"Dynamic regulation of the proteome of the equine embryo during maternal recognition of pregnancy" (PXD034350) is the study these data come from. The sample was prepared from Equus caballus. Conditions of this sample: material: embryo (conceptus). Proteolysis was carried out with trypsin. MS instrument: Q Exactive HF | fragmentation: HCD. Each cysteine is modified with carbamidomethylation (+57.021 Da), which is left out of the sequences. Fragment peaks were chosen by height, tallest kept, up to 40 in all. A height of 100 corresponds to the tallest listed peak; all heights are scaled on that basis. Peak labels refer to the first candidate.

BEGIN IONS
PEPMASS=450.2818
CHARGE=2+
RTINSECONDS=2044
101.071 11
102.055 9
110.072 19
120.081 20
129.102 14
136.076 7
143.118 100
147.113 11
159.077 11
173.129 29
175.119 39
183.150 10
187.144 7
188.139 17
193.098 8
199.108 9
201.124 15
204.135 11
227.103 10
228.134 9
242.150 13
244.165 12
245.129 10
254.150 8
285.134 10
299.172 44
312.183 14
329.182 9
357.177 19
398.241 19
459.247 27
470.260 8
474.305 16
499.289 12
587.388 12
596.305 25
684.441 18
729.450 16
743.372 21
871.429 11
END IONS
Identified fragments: -
Assignment: unknown
Neutral mass: 898.549 Da